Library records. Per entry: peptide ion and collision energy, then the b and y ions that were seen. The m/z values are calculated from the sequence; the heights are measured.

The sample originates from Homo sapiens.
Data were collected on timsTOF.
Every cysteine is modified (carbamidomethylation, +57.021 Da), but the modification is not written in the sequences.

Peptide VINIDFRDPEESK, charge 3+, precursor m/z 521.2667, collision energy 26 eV
675.320  999 y11++
589.283  872 y5
504.243  866 y8++
618.299  696 y10++
430.709  684 y7++
731.862  618 y12++
600.306  545 b10++
561.757  520 y9++
327.203  418 b3
860.411  327 y7
1007.479  309 y8
1122.506  194 y9

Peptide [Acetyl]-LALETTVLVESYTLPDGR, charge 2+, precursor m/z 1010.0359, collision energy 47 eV
444.220  999 y4
227.139  524 b2
1249.642  416 y11
570.313  412 b5
347.167  345 y3
557.304  309 y5
232.140  293 y2
1037.490  293 y9
1136.558  240 y10
671.361  235 b6
982.582  194 b9
340.223  190 b3
658.352  186 y6
1449.758  149 y13
883.513  140 b8
821.415  123 y7
908.447  121 y8
1198.656  121 b11
469.266  104 b4
1348.711  97 y12
1111.625  80 b10
1679.849  76 y15
770.429  69 b7
1550.806  67 y14

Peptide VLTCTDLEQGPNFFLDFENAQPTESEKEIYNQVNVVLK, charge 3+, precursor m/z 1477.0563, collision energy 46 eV
1477.743  999 y25++
690.313  234 b6
995.528  219 y17++
458.334  154 y4
1685.336  124 y29++
260.197  95 y2
1060.498  71 b9

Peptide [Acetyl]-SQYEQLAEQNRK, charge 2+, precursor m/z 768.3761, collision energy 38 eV
1115.580  999 y9
678.273  929 b5
1278.644  919 y10
545.315  879 y4
550.214  879 b4
858.479  879 y7
674.358  759 y5
417.257  709 y3
986.538  669 y8
745.395  659 y6
791.357  539 b6
258.108  480 b2
421.172  450 b3

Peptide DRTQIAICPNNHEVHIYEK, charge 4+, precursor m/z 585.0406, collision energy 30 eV
501.242  999 b4
614.326  721 b5
685.363  617 b6
641.812  555 y10++
770.354  465 y12++
862.415  429 y14++
690.339  424 y11++
585.290  408 b10++
788.430  380 y6
251.124  349 b4++
528.269  347 b9++
798.447  331 b7
826.896  321 y13++
345.184  285 y5++
775.362  277 b13++
584.791  275 y9++
439.219  272 y3
918.957  262 y15++
552.303  226 y4
1031.500  226 b17++
373.183  221 b3
642.312  211 b11++
917.473  203 y7
276.155  187 y2
958.477  187 b8
824.897  175 b14++
689.362  167 y5
1054.532  162 y8
343.185  134 b6++
1169.573  134 b10
1282.617  108 y10
1379.670  108 y11
1055.530  100 b9
1283.616  92 b11

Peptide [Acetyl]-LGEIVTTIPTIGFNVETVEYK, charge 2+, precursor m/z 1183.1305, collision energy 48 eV
655.366  999 b6
455.250  959 b4
768.377  839 y6
439.219  809 y3
342.166  789 b3
1298.663  719 y11
639.335  709 y5
554.318  609 b5
869.498  599 b8
1496.763  579 y13
756.414  569 b7
1399.710  569 y12
1609.847  480 y14
1185.579  410 y10
1180.682  330 b11

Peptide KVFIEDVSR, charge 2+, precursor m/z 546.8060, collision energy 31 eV
865.441  999 y7
964.510  318 y8
718.373  259 y6
605.289  213 y5
361.219  205 y3
476.246  128 y4
228.171  103 b2
617.366  99 b5
732.393  61 b6
488.323  43 b4
918.493  42 b8